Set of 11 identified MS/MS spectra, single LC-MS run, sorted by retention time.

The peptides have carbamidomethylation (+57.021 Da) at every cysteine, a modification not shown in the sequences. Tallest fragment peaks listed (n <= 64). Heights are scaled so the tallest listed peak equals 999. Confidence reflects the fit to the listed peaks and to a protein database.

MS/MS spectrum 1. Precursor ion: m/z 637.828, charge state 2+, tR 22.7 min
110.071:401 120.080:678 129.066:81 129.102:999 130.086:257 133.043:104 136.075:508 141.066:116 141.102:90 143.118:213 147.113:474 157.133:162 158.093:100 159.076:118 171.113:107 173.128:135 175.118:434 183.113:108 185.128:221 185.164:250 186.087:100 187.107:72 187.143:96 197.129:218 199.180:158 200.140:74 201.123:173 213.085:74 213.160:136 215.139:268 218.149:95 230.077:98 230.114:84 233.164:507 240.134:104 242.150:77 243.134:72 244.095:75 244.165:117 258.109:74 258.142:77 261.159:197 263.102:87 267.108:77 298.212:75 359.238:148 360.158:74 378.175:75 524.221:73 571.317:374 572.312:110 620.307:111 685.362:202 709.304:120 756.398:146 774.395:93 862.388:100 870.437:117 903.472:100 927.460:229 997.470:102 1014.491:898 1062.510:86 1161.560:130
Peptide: IFSGNANPDLAR (99%)
Intensity explained: 35%
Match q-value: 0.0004
Fragment ions:
110.071 401 ?
120.080 678 F immonium
129.066 81 ?
129.102 999 ?
130.086 257 ?
133.043 104 ?
136.075 508 ?
141.066 116 ?
141.102 90 ?
143.118 213 ?
147.113 474 ?
157.133 162 ?
158.093 100 y1-NH3
159.076 118 ?
171.113 107 ?
173.128 135 ?
175.118 434 y1
183.113 108 ?
185.128 221 ?
185.164 250 ?
186.087 100 ?
187.107 72 ?
187.143 96 ?
197.129 218 ?
199.180 158 ?
200.140 74 ?
201.123 173 ?
213.085 74 ?
213.160 136 ?
215.139 268 ?
218.149 95 ?
230.077 98 ?
230.114 84 ?
233.164 507 a2
240.134 104 ?
242.150 77 ?
243.134 72 ?
244.095 75 ?
244.165 117 ?
258.109 74 ?
258.142 77 ?
261.159 197 b2
263.102 87 ?
267.108 77 ?
298.212 75 ?
359.238 148 y3
360.158 74 ?
378.175 75 ?
524.221 73 ?
571.317 374 y5
572.312 110 ?
620.307 111 ?
685.362 202 y6
709.304 120 ?
756.398 146 y7
774.395 93 ?
862.388 100 ?
870.437 117 y8
903.472 100 ?
927.460 229 y9
997.470 102 y10-NH3
1014.491 898 y10
1062.510 86 ?
1161.560 130 y11

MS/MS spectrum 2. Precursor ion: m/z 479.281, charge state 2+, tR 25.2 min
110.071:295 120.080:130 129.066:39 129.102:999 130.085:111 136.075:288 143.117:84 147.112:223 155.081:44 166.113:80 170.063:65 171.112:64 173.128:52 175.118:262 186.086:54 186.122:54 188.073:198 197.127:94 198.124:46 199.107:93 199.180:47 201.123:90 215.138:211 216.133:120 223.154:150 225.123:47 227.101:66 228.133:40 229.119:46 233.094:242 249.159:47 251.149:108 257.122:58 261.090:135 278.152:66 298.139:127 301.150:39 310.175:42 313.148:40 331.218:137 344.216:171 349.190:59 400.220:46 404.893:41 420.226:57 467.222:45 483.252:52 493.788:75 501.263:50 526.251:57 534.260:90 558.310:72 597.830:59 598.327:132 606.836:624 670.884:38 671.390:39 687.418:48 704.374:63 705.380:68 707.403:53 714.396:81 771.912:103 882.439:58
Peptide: HLLGLNYK (90%)
Intensity explained: 31%
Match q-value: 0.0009
Fragment ions:
110.071 295 H immonium
120.080 130 ?
129.066 39 ?
129.102 999 y1-H2O
130.085 111 y1-NH3
136.075 288 Y immonium
143.117 84 ?
147.112 223 y1
155.081 44 ?
166.113 80 ?
170.063 65 ?
171.112 64 ?
173.128 52 ?
175.118 262 ?
186.086 54 ?
186.122 54 ?
188.073 198 ?
197.127 94 ?
198.124 46 ?
199.107 93 ?
199.180 47 ?
201.123 90 ?
215.138 211 ?
216.133 120 ?
223.154 150 a2
225.123 47 ?
227.101 66 ?
228.133 40 ?
229.119 46 ?
233.094 242 ?
249.159 47 ?
251.149 108 b2
257.122 58 ?
261.090 135 ?
278.152 66 ?
298.139 127 ?
301.150 39 ?
310.175 42 y2
313.148 40 ?
331.218 137 ?
344.216 171 ?
349.190 59 ?
400.220 46 ?
404.893 41 ?
420.226 57 ?
467.222 45 ?
483.252 52 ?
493.788 75 ?
501.263 50 ?
526.251 57 ?
534.260 90 ?
558.310 72 ?
597.830 59 ?
598.327 132 ?
606.836 624 ?
670.884 38 ?
671.390 39 ?
687.418 48 ?
704.374 63 ?
705.380 68 ?
707.403 53 y6
714.396 81 ?
771.912 103 ?
882.439 58 ?

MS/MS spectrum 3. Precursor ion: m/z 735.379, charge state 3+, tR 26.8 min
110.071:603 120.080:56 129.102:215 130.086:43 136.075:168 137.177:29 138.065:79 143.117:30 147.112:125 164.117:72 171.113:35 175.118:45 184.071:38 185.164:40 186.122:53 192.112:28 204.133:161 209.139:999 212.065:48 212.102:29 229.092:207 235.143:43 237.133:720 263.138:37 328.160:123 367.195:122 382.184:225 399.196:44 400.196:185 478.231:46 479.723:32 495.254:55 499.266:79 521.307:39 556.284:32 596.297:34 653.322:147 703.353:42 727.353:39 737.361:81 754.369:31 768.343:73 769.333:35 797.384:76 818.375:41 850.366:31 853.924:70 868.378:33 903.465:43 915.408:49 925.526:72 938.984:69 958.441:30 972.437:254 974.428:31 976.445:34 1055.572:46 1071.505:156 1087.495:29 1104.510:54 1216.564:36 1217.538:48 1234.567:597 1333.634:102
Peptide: NNVAVISGGGSGHEPAHVGFIGK (90%)
Intensity explained: 28%
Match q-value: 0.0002
Fragment ions:
110.071 603 H immonium
120.080 56 F immonium
129.102 215 y1-H2O
130.086 43 y1-NH3
136.075 168 ?
137.177 29 ?
138.065 79 ?
143.117 30 ?
147.112 125 y1
164.117 72 ?
171.113 35 ?
175.118 45 ?
184.071 38 ?
185.164 40 ?
186.122 53 y2-H2O
192.112 28 ?
204.133 161 y2
209.139 999 ?
212.065 48 b2-NH3
212.102 29 ?
229.092 207 b2
235.143 43 ?
237.133 720 ?
263.138 37 ?
328.160 123 b3
367.195 122 ?
382.184 225 ?
399.196 44 b4
400.196 185 ?
478.231 46 ?
479.723 32 ?
495.254 55 ?
499.266 79 ?
521.307 39 y5
556.284 32 ?
596.297 34 ?
653.322 147 ?
703.353 42 ?
727.353 39 ?
737.361 81 ?
754.369 31 ?
768.343 73 ?
769.333 35 ?
797.384 76 y17²⁺
818.375 41 ?
850.366 31 ?
853.924 70 y18²⁺
868.378 33 ?
903.465 43 y19²⁺
915.408 49 ?
925.526 72 y9
938.984 69 y20²⁺
958.441 30 ?
972.437 254 ?
974.428 31 ?
976.445 34 ?
1055.572 46 ?
1071.505 156 ?
1087.495 29 ?
1104.510 54 ?
1216.564 36 ?
1217.538 48 ?
1234.567 597 ?
1333.634 102 ?

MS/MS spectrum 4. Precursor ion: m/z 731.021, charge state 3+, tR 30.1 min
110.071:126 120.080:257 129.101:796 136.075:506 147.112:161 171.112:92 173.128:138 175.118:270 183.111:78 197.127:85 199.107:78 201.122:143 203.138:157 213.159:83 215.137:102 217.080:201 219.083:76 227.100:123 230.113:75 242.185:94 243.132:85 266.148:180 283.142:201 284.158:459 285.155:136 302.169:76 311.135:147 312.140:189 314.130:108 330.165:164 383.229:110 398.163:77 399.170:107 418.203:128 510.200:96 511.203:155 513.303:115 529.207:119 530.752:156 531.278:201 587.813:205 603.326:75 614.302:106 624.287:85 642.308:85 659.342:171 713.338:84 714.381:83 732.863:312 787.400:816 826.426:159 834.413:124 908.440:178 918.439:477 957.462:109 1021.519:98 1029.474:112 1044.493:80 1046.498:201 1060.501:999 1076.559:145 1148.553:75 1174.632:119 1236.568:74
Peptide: IKVGDPTDMSTQMGAQINER (99%)
Intensity explained: 28%
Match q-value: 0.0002
Fragment ions:
110.071 126 ?
120.080 257 ?
129.101 796 ?
136.075 506 ?
147.112 161 ?
171.112 92 ?
173.128 138 ?
175.118 270 y1
183.111 78 ?
197.127 85 ?
199.107 78 ?
201.122 143 ?
203.138 157 ?
213.159 83 ?
215.137 102 ?
217.080 201 ?
219.083 76 ?
227.100 123 ?
230.113 75 ?
242.185 94 b2
243.132 85 ?
266.148 180 y4²⁺
283.142 201 ?
284.158 459 ?
285.155 136 ?
302.169 76 ?
311.135 147 ?
312.140 189 ?
314.130 108 internal DPT
330.165 164 ?
383.229 110 ?
398.163 77 ?
399.170 107 ?
418.203 128 y3
510.200 96 ?
511.203 155 ?
513.303 115 b5
529.207 119 ?
530.752 156 ?
531.278 201 y4
587.813 205 ?
603.326 75 ?
614.302 106 ?
624.287 85 ?
642.308 85 y5-NH3
659.342 171 y5
713.338 84 ?
714.381 83 ?
732.863 312 ?
787.400 816 y7
826.426 159 b8
834.413 124 ?
908.440 178 ?
918.439 477 y8
957.462 109 b9
1021.519 98 ?
1029.474 112 y9-NH3
1044.493 80 b10
1046.498 201 y9
1060.501 999 ?
1076.559 145 ?
1148.553 75 ?
1174.632 119 ?
1236.568 74 ?

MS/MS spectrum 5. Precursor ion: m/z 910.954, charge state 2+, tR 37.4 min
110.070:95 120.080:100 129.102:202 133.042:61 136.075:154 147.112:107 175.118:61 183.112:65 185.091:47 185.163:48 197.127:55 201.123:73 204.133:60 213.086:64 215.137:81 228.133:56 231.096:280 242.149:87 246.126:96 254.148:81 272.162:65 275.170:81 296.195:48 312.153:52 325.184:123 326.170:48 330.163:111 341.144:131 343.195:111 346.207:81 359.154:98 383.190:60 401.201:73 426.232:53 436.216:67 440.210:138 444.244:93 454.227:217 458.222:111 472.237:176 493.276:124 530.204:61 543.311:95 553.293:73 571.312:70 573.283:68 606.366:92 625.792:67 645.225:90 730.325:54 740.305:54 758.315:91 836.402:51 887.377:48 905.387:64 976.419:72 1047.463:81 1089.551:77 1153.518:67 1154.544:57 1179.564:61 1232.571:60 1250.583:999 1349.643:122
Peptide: AGITEVPSTEDDLFAAGK (99%)
Intensity explained: 63%
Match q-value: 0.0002
Fragment ions:
110.070 95 ?
120.080 100 F immonium
129.102 202 y1-H2O
133.042 61 ?
136.075 154 ?
147.112 107 y1
175.118 61 ?
183.112 65 ?
185.091 47 internal PS
185.163 48 ?
197.127 55 internal VP
201.123 73 ?
204.133 60 y2
213.086 64 internal TE-H2O
215.137 81 internal IT
228.133 56 ?
231.096 280 internal TE
242.149 87 b3
246.126 96 ?
254.148 81 ?
272.162 65 ?
275.170 81 y3
296.195 48 ?
312.153 52 internal TEV-H2O
325.184 123 b4-H2O
326.170 48 internal EVP
330.163 111 internal TEV
341.144 131 ?
343.195 111 b4
346.207 81 y4
359.154 98 ?
383.190 60 ?
401.201 73 internal GITE
426.232 53 ?
436.216 67 ?
440.210 138 ?
444.244 93 a5
454.227 217 b5-H2O
458.222 111 ?
472.237 176 b5
493.276 124 y5
530.204 61 internal PSTED
543.311 95 a6
553.293 73 b6-H2O
571.312 70 b6
573.283 68 ?
606.366 92 y6
625.792 67 y12²⁺
645.225 90 ?
730.325 54 ?
740.305 54 ?
758.315 91 ?
836.402 51 y8
887.377 48 ?
905.387 64 ?
976.419 72 ?
1047.463 81 ?
1089.551 77 ?
1153.518 67 y11
1154.544 57 ?
1179.564 61 ?
1232.571 60 y12-H2O
1250.583 999 y12
1349.643 122 y13

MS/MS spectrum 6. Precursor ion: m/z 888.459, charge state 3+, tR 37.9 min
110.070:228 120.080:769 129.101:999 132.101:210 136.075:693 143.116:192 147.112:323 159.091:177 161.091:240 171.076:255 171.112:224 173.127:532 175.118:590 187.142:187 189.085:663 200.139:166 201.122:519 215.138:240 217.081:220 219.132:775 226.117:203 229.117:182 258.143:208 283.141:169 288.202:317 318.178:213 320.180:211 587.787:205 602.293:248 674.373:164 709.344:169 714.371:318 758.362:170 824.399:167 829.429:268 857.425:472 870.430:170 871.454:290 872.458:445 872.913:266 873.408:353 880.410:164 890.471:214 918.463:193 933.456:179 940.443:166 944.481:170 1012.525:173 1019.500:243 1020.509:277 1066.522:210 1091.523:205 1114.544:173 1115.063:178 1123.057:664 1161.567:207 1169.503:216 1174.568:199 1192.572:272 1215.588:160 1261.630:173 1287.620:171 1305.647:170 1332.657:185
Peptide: SLDEGQKVSFTIESGAKGPAAGNVTSL (90%)
Intensity explained: 36%
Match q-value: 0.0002
Fragment ions:
110.070 228 ?
120.080 769 F immonium
129.101 999 ?
132.101 210 y1
136.075 693 ?
143.116 192 ?
147.112 323 ?
159.091 177 ?
161.091 240 ?
171.076 255 ?
171.112 224 ?
173.127 532 a2
175.118 590 ?
187.142 187 ?
189.085 663 ?
200.139 166 ?
201.122 519 b2
215.138 240 ?
217.081 220 ?
219.132 775 y2
226.117 203 internal GPA
229.117 182 ?
258.143 208 ?
283.141 169 ?
288.202 317 ?
318.178 213 ?
320.180 211 y3
587.787 205 b11-H2O²⁺
602.293 248 ?
674.373 164 ?
709.344 169 b13-NH3²⁺
714.371 318 y8-H2O
758.362 170 b7
824.399 167 ?
829.429 268 y9
857.425 472 b8
870.430 170 ?
871.454 290 ?
872.458 445 ?
872.913 266 ?
873.408 353 ?
880.410 164 ?
890.471 214 ?
918.463 193 ?
933.456 179 ?
940.443 166 ?
944.481 170 b9
1012.525 173 ?
1019.500 243 ?
1020.509 277 ?
1066.522 210 ?
1091.523 205 b10
1114.544 173 b23-NH3²⁺
1115.063 178 ?
1123.057 664 b23²⁺
1161.567 207 ?
1169.503 216 ?
1174.568 199 b11-H2O
1192.572 272 b11
1215.588 160 ?
1261.630 173 ?
1287.620 171 ?
1305.647 170 b12
1332.657 185 ?

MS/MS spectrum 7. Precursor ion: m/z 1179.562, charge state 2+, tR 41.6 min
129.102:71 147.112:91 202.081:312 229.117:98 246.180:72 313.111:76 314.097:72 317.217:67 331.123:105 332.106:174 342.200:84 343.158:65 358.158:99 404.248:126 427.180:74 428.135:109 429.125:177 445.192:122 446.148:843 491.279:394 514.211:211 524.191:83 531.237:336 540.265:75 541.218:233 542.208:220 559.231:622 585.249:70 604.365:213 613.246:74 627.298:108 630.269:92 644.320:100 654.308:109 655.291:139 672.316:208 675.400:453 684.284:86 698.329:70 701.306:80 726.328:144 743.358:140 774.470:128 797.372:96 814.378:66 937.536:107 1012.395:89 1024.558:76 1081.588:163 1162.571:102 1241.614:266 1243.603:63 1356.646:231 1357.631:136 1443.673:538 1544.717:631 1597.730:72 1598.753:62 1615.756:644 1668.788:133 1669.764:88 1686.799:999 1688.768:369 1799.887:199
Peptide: NSEDLIAATSDCGSYVALSSAVK (99%)
Intensity explained: 84%
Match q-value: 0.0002
Fragment ions:
129.102 71 y1-H2O
147.112 91 y1
202.081 312 b2
229.117 98 internal DL
246.180 72 y2
313.111 76 b3-H2O
314.097 72 b3-NH3
317.217 67 y3
331.123 105 b3
332.106 174 internal SED
342.200 84 internal DLI
343.158 65 ?
358.158 99 internal EDL
404.248 126 y4
427.180 74 ?
428.135 109 b4-H2O
429.125 177 b4-NH3
445.192 122 internal SEDL
446.148 843 b4
491.279 394 y5
514.211 211 ?
524.191 83 ?
531.237 336 a5
540.265 75 ?
541.218 233 b5-H2O
542.208 220 b5-NH3
559.231 622 b5
585.249 70 ?
604.365 213 y6
613.246 74 ?
627.298 108 ?
630.269 92 ?
644.320 100 a6
654.308 109 b6-H2O
655.291 139 b6-NH3
672.316 208 b6
675.400 453 y7
684.284 86 ?
698.329 70 ?
701.306 80 ?
726.328 144 b7-NH3
743.358 140 b7
774.470 128 y8
797.372 96 b8-NH3
814.378 66 ?
937.536 107 y9
1012.395 89 ?
1024.558 76 y10
1081.588 163 y11
1162.571 102 ?
1241.614 266 y12
1243.603 63 ?
1356.646 231 y13
1357.631 136 ?
1443.673 538 y14
1544.717 631 y15
1597.730 72 y16-H2O
1598.753 62 ?
1615.756 644 y16
1668.788 133 y17-H2O
1669.764 88 y17-NH3
1686.799 999 y17
1688.768 369 ?
1799.887 199 y18

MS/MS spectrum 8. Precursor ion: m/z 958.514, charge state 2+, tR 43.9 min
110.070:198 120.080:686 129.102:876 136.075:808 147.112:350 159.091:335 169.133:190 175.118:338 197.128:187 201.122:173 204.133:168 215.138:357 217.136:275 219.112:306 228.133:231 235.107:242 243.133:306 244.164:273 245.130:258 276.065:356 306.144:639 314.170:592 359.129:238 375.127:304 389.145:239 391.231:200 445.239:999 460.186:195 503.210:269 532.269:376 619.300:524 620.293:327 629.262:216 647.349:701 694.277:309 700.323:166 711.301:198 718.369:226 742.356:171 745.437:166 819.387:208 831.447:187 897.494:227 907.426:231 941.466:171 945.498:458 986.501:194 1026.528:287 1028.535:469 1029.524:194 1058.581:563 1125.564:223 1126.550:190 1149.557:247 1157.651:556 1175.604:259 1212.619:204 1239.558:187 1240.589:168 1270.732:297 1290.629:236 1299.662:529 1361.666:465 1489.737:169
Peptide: IEALKADFPDAVEQLTR (99%)
Intensity explained: 18%
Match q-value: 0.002
Fragment ions:
110.070 198 ?
120.080 686 F immonium
129.102 876 ?
136.075 808 ?
147.112 350 ?
159.091 335 ?
169.133 190 ?
175.118 338 y1
197.128 187 ?
201.122 173 ?
204.133 168 ?
215.138 357 a2
217.136 275 ?
219.112 306 ?
228.133 231 ?
235.107 242 ?
243.133 306 b2
244.164 273 ?
245.130 258 ?
276.065 356 ?
306.144 639 ?
314.170 592 b3
359.129 238 ?
375.127 304 ?
389.145 239 ?
391.231 200 ?
445.239 999 ?
460.186 195 ?
503.210 269 ?
532.269 376 ?
619.300 524 ?
620.293 327 ?
629.262 216 ?
647.349 701 ?
694.277 309 ?
700.323 166 ?
711.301 198 ?
718.369 226 ?
742.356 171 ?
745.437 166 ?
819.387 208 ?
831.447 187 ?
897.494 227 ?
907.426 231 ?
941.466 171 ?
945.498 458 ?
986.501 194 ?
1026.528 287 ?
1028.535 469 y9
1029.524 194 ?
1058.581 563 ?
1125.564 223 ?
1126.550 190 ?
1149.557 247 ?
1157.651 556 ?
1175.604 259 y10
1212.619 204 ?
1239.558 187 ?
1240.589 168 ?
1270.732 297 ?
1290.629 236 y11
1299.662 529 ?
1361.666 465 y12
1489.737 169 ?

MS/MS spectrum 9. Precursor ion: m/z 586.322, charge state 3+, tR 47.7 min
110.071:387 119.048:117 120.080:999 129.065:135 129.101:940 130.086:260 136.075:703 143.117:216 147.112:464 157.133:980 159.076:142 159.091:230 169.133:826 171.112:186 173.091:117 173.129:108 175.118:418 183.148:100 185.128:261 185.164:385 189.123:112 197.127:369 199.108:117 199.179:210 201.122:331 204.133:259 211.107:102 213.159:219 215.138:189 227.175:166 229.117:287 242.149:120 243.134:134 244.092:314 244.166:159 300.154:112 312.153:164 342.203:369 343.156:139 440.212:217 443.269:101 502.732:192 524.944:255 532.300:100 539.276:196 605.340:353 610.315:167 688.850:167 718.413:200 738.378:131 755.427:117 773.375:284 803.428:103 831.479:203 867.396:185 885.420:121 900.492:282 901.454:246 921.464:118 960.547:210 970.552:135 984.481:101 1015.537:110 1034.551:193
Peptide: ALPVDQVLEM[+15.9949]LKAEGK (99%)
Intensity explained: 26%
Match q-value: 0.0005
Fragment ions:
110.071 387 ?
119.048 117 ?
120.080 999 ?
129.065 135 ?
129.101 940 y1-H2O
130.086 260 y1-NH3
136.075 703 ?
143.117 216 ?
147.112 464 y1
157.133 980 a2
159.076 142 ?
159.091 230 ?
169.133 826 ?
171.112 186 ?
173.091 117 ?
173.129 108 ?
175.118 418 ?
183.148 100 ?
185.128 261 b2
185.164 385 ?
189.123 112 ?
197.127 369 ?
199.108 117 ?
199.179 210 ?
201.122 331 ?
204.133 259 y2
211.107 102 ?
213.159 219 ?
215.138 189 ?
227.175 166 ?
229.117 287 ?
242.149 120 ?
243.134 134 ?
244.092 314 ?
244.166 159 ?
300.154 112 ?
312.153 164 ?
342.203 369 ?
343.156 139 ?
440.212 217 ?
443.269 101 ?
502.732 192 ?
524.944 255 y14³⁺
532.300 100 y5
539.276 196 ?
605.340 353 ?
610.315 167 ?
688.850 167 y12²⁺
718.413 200 ?
738.378 131 y13²⁺
755.427 117 ?
773.375 284 ?
803.428 103 ?
831.479 203 ?
867.396 185 ?
885.420 121 ?
900.492 282 ?
901.454 246 ?
921.464 118 y8
960.547 210 ?
970.552 135 y9-CH4SO
984.481 101 ?
1015.537 110 ?
1034.551 193 y9

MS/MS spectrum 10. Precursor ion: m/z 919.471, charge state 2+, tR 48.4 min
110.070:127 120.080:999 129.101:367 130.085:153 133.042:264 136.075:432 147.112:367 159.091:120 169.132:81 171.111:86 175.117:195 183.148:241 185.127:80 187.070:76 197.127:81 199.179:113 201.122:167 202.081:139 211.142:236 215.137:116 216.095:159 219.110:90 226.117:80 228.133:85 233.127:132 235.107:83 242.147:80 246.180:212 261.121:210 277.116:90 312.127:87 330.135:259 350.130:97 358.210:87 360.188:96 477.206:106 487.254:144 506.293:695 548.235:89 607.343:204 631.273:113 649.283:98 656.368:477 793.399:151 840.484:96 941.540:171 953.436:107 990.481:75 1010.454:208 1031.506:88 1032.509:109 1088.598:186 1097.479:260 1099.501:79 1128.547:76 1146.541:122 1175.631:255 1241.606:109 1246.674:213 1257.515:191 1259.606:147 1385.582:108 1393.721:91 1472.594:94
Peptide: AAMGNFASFTAIPGVEVR (90%)
Intensity explained: 24%
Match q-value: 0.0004
Fragment ions:
110.070 127 ?
120.080 999 F immonium
129.101 367 ?
130.085 153 ?
133.042 264 ?
136.075 432 ?
147.112 367 ?
159.091 120 ?
169.132 81 ?
171.111 86 ?
175.117 195 y1
183.148 241 ?
185.127 80 ?
187.070 76 ?
197.127 81 ?
199.179 113 ?
201.122 167 ?
202.081 139 ?
211.142 236 ?
215.137 116 ?
216.095 159 ?
219.110 90 ?
226.117 80 ?
228.133 85 ?
233.127 132 ?
235.107 83 ?
242.147 80 ?
246.180 212 ?
261.121 210 ?
277.116 90 ?
312.127 87 ?
330.135 259 ?
350.130 97 ?
358.210 87 ?
360.188 96 ?
477.206 106 ?
487.254 144 ?
506.293 695 ?
548.235 89 ?
607.343 204 ?
631.273 113 ?
649.283 98 ?
656.368 477 y6
793.399 151 ?
840.484 96 y8
941.540 171 y9
953.436 107 ?
990.481 75 ?
1010.454 208 ?
1031.506 88 ?
1032.509 109 ?
1088.598 186 y10
1097.479 260 ?
1099.501 79 ?
1128.547 76 ?
1146.541 122 ?
1175.631 255 y11
1241.606 109 ?
1246.674 213 y12
1257.515 191 ?
1259.606 147 ?
1385.582 108 ?
1393.721 91 y13
1472.594 94 ?
Likely interfering peptide: NSQFATPLFEFSGACSGCGETPYVK, charge 3, m/z 918.74; its peaks: y1 147.11 | b2 202.08 | y2 246.18 | b3 330.14 | b4 477.21 | y4 506.29 | y5 607.34 | y7 793.40 | y8 953.44 | y9 1010.45 | y10 1097.48 | y11 1257.52 | y14 1472.59

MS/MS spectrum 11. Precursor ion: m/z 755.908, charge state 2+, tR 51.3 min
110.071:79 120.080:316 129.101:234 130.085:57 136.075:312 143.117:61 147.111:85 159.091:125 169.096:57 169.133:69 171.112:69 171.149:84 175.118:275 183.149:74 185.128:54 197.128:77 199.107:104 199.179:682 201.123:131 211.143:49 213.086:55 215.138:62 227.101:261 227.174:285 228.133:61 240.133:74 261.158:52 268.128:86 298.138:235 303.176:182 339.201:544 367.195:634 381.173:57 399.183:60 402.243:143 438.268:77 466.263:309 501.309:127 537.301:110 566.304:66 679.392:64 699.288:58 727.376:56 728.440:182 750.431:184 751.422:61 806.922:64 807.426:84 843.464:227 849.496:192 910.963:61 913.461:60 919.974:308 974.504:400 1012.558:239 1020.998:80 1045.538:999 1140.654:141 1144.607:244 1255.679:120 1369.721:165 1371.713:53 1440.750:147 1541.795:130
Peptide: [-17.0265]-QGVVVAMDNIVVGAR (99%)
Intensity explained: 43%
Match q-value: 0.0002
Fragment ions:
110.071 79 ?
120.080 316 ?
129.101 234 ?
130.085 57 ?
136.075 312 ?
143.117 61 ?
147.111 85 ?
159.091 125 ?
169.096 57 ?
169.133 69 ?
171.112 69 ?
171.149 84 ?
175.118 275 y1
183.149 74 ?
185.128 54 ?
197.128 77 ?
199.107 104 ?
199.179 682 ?
201.123 131 ?
211.143 49 ?
213.086 55 ?
215.138 62 ?
227.101 261 ?
227.174 285 ?
228.133 61 internal VGA
240.133 74 a3
261.158 52 ?
268.128 86 b3
298.138 235 ?
303.176 182 y3
339.201 544 a4
367.195 634 b4
381.173 57 ?
399.183 60 ?
402.243 143 y4
438.268 77 a5
466.263 309 b5
501.309 127 y5
537.301 110 b6
566.304 66 ?
679.392 64 ?
699.288 58 ?
727.376 56 ?
728.440 182 y7
750.431 184 ?
751.422 61 ?
806.922 64 ?
807.426 84 ?
843.464 227 y8
849.496 192 ?
910.963 61 ?
913.461 60 ?
919.974 308 ?
974.504 400 y9
1012.558 239 ?
1020.998 80 ?
1045.538 999 y10
1140.654 141 ?
1144.607 244 y11
1255.679 120 ?
1369.721 165 ?
1371.713 53 ?
1440.750 147 ?
1541.795 130 ?

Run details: Recorded for this sample: organism: human gut metagenome; material: feces (ex vivo cultured gut microbiota). Protein digestion was performed with trypsin. The instrument in this experiment was Orbitrap Exploris 480; ions were fragmented by HCD.